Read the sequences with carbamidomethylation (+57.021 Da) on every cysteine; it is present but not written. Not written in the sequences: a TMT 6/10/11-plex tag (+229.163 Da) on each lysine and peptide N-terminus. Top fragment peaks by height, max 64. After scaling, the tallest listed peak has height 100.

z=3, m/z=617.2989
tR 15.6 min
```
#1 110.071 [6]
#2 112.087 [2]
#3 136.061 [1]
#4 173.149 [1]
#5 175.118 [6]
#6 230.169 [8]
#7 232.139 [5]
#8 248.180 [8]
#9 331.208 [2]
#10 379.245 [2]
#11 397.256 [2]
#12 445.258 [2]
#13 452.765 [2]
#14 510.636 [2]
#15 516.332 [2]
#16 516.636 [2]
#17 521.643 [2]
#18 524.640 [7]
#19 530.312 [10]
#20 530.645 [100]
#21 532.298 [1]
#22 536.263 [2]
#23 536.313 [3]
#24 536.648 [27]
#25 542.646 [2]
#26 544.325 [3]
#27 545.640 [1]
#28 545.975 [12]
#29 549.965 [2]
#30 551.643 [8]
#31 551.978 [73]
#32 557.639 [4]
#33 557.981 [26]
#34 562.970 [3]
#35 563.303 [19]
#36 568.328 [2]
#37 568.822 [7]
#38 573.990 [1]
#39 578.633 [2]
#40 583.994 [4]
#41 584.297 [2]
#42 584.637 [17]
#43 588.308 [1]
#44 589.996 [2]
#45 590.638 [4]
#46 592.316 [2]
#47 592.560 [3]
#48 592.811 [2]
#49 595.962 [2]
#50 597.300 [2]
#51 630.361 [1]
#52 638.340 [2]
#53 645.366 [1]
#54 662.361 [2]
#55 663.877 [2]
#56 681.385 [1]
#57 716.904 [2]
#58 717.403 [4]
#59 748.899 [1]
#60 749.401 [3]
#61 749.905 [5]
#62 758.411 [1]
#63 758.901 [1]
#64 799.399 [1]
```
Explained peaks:
H immonium	110.071
R-NH3 immonium	112.087
y1	175.118
tag ion	230.169
y2	232.139
y3	331.208
y5-H3PO4++	379.245
b3	445.258
y6-H3PO4++	452.765
a4	516.332
y7-H3PO4++	536.263
b4	544.325
precursor-H3PO4+++	584.637
precursor-CH4SO+++	595.962
b5	681.385
Interpretation: AGSVHS[Phospho]M[Oxidation]KS[Phospho]VGR 90%
PTMs: phosphorylation on S6, oxidation on M7 and phosphorylation on S9
Formula: C65[13C]8H128N20[15N]2O27P2S
Mass error: +1.3 ppm
Share of listed intensity explained: 14%
Cleavages seen: 6 of 11
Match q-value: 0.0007
Protein: Plakophilin 3b (pkp3b, F1QWE6)
Location: 281-292
Precursor neutral mass: 1848.875 Da

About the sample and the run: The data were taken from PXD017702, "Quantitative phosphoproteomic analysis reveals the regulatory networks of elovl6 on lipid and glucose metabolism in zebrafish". Source organism: Danio rerio. Protein cleavage by trypsin. How were the spectra acquired? On Q Exactive Plus, using HCD.